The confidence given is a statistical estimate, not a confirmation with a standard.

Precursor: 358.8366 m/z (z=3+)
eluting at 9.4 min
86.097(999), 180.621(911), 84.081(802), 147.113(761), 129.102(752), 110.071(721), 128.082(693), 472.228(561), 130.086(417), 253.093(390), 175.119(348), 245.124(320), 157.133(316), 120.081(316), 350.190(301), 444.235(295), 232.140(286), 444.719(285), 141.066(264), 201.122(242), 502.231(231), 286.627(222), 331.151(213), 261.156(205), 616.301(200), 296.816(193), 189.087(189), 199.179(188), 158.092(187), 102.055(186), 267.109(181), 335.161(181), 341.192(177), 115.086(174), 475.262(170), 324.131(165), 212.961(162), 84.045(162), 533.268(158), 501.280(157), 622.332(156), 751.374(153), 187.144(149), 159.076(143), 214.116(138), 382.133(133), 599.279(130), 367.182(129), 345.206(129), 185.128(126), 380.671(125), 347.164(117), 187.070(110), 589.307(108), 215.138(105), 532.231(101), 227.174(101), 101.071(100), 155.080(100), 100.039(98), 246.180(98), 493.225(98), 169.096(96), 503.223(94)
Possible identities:
* ADHEFDGRK | 99%
Modified residues: none
Elemental formula: C45H67N15O16
Calculated mass: 1073.4890 Da
Precursor mass error: -1.0 ppm
Explained intensity: 42%
Backbone bonds with an ion: 7 of 8
Source protein: long-chain-fatty-acid--CoA ligase (SLC27A2, F1MQP2)
Residues: 480-488
Precursor neutral mass: 1073.488 Da
Order not shown by the fragments: G7-R8
Identified fragments:
86.097(999) ?, 180.621(911) y(3)++, 84.081(802) imm. K-NH3, 147.113(761) y(1), 129.102(752) y(1)-H2O, 110.071(721) imm. H, 128.082(693) ?, 472.228(561) ?, 130.086(417) y(1)-NH3, 253.093(390) ?, 175.119(348) ?, 245.124(320) ?, 157.133(316) ?, 120.081(316) imm. F, 350.190(301) ?, 444.235(295) ?, 232.140(286) ?, 444.719(285) y(7)++, 141.066(264) ?, 201.122(242) ?, 502.231(231) y(8)++, 286.627(222) ?, 331.151(213) ?, 261.156(205) ?, 616.301(200) ?, 296.816(193) y(7)+++, 189.087(189) ?, 199.179(188) ?, 158.092(187) ?, 102.055(186) imm. E, 267.109(181) ?, 335.161(181) ?, 341.192(177) ?, 115.086(174) ?, 475.262(170) y(4), 324.131(165) b(3), 212.961(162) ?, 84.045(162) imm. E-H2O, 533.268(158) ?, 501.280(157) ?, 622.332(156) y(5), 751.374(153) y(6), 187.144(149) ?, 159.076(143) a(2), 214.116(138) ?, 382.133(133) int(DHE), 599.279(130) ?, 367.182(129) y(6)-H2O++, 345.206(129) ?, 185.128(126) ?, 380.671(125) ?, 347.164(117) ?, 187.070(110) b(2), 589.307(108) ?, 215.138(105) ?, 532.231(101) ?, 227.174(101) ?, 101.071(100) ?, 155.080(100) ?, 100.039(98) ?, 246.180(98) ?, 493.225(98) y(8)-H2O++, 169.096(96) ?, 503.223(94) ?

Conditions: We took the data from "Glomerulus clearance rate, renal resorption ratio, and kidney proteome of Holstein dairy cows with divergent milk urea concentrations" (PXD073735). The sample was sourced from Bos taurus. Sample conditions: strain: German Holstein; material: kidney cortex and medulla; medium: total mixed ration, 15% crude protein. Enzyme: trypsin. Instrument for these spectra: Q Exactive HF.